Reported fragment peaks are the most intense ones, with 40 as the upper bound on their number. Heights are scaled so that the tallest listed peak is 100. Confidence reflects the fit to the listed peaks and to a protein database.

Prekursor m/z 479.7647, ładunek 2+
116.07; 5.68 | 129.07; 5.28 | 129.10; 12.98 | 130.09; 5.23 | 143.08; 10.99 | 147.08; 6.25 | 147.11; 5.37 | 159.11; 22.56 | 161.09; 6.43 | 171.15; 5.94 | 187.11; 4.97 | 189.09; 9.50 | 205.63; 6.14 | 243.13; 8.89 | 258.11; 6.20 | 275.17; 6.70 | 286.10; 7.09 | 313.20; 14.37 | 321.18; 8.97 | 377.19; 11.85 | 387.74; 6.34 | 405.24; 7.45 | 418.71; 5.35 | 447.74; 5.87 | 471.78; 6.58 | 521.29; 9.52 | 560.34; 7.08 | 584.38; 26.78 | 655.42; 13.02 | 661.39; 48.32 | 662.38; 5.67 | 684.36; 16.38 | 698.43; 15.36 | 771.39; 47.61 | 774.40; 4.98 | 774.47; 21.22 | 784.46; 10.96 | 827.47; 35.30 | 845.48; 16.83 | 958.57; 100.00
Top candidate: SSEAPLVQK, high
Mods: none
Calculated monoisotopic mass: 957.5131 Da
Error: +1.8 ppm
Backbone bonds with an ion: 5 of 8
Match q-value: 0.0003
From protein: Nesprin-2 (SYNE2, Q8WXH0)
Position in protein: 2106-2114
Organism: Homo sapiens
Measured neutral mass: 957.515 Da
Fragment ions: 584.38 y(5), 684.36 b(7), 655.42 y(6), 129.10 y(1)-H2O, 784.46 y(7), 286.10 b(3)-H2O, 275.17 y(2), 147.08 a(2), 147.11 y(1), 130.09 y(1)-NH3

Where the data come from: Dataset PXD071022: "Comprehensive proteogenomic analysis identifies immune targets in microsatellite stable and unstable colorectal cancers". Taxon: Homo sapiens. Experimental condition: material: primary tumor tissue (colon); clinical group: gastrointestinal stromal tumor; extract: HLA class I peptides (W6/32 immunoprecipitation). Prep note: protease digestion skipped. The data come from Orbitrap Ascend.